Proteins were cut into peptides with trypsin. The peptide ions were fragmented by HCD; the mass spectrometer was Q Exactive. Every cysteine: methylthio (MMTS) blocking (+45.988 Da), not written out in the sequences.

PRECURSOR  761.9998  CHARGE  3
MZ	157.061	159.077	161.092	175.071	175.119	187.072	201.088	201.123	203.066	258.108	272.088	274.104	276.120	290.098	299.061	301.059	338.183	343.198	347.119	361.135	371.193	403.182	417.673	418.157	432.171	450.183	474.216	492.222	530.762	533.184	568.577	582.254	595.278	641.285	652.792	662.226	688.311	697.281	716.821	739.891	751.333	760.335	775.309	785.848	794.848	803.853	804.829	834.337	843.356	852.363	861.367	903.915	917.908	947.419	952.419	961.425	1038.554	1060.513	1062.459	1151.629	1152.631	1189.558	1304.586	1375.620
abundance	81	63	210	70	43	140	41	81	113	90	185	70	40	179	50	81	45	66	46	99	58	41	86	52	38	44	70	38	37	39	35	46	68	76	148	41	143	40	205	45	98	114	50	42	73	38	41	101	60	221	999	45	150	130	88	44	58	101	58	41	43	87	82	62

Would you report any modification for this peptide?
No modifications to list.

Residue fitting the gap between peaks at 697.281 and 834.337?
Gap 137.056: histidine (H), residue mass 137.059.

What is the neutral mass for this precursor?
Result 2282.978 Da; calc: (m/z − 1.00728) × 3.

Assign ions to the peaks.
161.092 y2 | 276.120 y3 | 450.183 y5 | 852.363 y9 | 201.123 b2 | 338.183 b3 | 582.254 b5 | 697.281 b6 | 834.337 b7 | 417.673 b7^2 | 947.419 b8 | 474.216 b8^2 | 1060.513 b9 | 530.762 b9^2 | 1189.558 b10 | 595.278 b10^2 | 1304.586 b11 | 652.792 b11^2 | 1375.620 b12 | 688.311 b12^2 | 716.821 b13^2 | 760.335 b14^2 | 803.853 b15^2 | 861.367 b16^2 | 917.908 b17^2 | 961.425 b18^2 | 1062.459 b20^2 | 258.108 y3-H2O | 432.171 y5-H2O | 751.333 b14-H2O^2 | 794.848 b15-H2O^2 | 952.419 b18-H2O^2 | 157.061 internal-SS-H2O | 159.077 internal-DA-CO | 175.071 internal-SS | 187.072 internal-DA | 203.066 internal-SD | 272.088 internal-SSD-H2O | 274.104 internal-SDA | 290.098 internal-SSD | 347.119 internal-GSSD | 361.135 internal-SSDA | 403.182 internal-SSDI

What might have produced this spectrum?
{"LSHEDDHILEDAGSSDISSDAA": 0.99}

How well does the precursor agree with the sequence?
0.0 ppm, based on a calculated m/z of 761.9998.

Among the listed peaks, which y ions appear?
y2, y3, y5 and y9.

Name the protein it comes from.
PHD finger protein 3 (PHF3, Q92576), residues 328 to 349.

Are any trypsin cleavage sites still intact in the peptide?
It has none.